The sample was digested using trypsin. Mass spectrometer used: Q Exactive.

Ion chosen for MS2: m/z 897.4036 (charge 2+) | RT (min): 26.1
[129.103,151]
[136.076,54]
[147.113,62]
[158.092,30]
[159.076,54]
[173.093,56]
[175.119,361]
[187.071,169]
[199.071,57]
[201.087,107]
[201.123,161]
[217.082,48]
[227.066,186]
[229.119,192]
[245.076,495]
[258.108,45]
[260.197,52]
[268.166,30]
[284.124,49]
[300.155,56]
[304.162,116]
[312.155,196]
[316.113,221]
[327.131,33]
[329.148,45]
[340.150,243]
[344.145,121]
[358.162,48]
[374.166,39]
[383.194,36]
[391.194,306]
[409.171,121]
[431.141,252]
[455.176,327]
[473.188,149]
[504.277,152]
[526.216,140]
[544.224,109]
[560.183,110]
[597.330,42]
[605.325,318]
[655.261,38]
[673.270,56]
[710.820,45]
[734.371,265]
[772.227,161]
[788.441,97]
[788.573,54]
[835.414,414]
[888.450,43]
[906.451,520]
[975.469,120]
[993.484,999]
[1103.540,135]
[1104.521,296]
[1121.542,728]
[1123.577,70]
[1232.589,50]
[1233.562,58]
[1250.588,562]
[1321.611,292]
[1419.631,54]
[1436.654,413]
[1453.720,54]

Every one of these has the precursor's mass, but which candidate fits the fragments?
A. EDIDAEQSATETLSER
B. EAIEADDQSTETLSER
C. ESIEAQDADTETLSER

A

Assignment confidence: very strong, 99%
Interpreted peaks: 993.484 (y9), 1121.542 (y10), 1250.588 (y11), 906.451 (y8), 245.076 (b2), 835.414 (y7), 1436.654 (y13), 175.119 (y1), 455.176 (b4-H2O), 605.325 (y5), 391.194 (y3), 1104.521 (y10-NH3), 1321.611 (y12), 734.371 (y6), 340.150 (b3-H2O), 316.113 (internal-DAE), 229.119 (internal-DI), 227.066 (b2-H2O), 187.071 (internal-DA), 201.123 (internal-LS), 504.277 (y4), 473.188 (b4), 526.216 (b5-H2O), 1103.540 (y10-H2O), 344.145 (internal-DID), 975.469 (y9-H2O), 304.162 (y2), 544.224 (b5), 201.087 (internal-AE), 1233.562 (y11-NH3), 173.093 (internal-AT), 673.270 (b6), 300.155 (internal-IDA), 1419.631 (y13-NH3), 159.076 (internal-SA), 217.082 (a2), 358.162 (b3), 329.148 (internal-AEQ), 258.108 (internal-EQ), 888.450 (y8-H2O), 374.166 (y3-NH3), 655.261 (b6-H2O), 158.092 (y1-NH3)